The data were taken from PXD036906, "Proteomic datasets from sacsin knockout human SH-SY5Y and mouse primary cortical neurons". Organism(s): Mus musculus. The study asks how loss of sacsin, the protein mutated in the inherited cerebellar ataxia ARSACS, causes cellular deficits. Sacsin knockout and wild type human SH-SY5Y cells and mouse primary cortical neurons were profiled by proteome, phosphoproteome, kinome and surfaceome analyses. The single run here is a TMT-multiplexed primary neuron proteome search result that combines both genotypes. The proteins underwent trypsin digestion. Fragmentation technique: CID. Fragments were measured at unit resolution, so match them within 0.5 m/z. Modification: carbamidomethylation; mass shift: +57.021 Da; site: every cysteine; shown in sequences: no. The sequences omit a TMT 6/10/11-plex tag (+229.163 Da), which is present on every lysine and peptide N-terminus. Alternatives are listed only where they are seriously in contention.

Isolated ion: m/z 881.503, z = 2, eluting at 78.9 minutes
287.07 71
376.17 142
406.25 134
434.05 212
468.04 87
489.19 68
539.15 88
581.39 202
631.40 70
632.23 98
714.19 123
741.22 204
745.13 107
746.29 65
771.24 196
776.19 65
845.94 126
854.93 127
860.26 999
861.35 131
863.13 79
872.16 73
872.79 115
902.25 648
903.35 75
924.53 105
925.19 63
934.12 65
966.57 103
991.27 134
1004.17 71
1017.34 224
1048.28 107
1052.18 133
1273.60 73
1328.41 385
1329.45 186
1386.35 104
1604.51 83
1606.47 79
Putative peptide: GFPTIDMGPQLK 99%
Formula: C75[13C]8H134N16[15N]2O21S
Bond coverage: 9 of 11
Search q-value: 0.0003
Observed mass: 1760.991 Da
Fragment ions:
287.07 71 b1
376.17 142 y1
406.25 134 none
434.05 212 b2
468.04 87 none
489.19 68 y2
539.15 88 none
581.39 202 none
631.40 70 none
632.23 98 b4
714.19 123 y4
741.22 204 none
745.13 107 b5
746.29 65 b5 13C
771.24 196 y5
776.19 65 none
845.94 126 none
854.93 127 none
860.26 999 b6
861.35 131 b6 13C
863.13 79 none
872.16 73 parent-H2O 2+
872.79 115 none
902.25 648 y6
903.35 75 y6 13C
924.53 105 none
925.19 63 none
934.12 65 none
966.57 103 none
991.27 134 b7
1004.17 71 none
1017.34 224 y7
1048.28 107 b8
1052.18 133 none
1273.60 73 b10
1328.41 385 y10
1329.45 186 y10 13C
1386.35 104 b11
1604.51 83 none
1606.47 79 none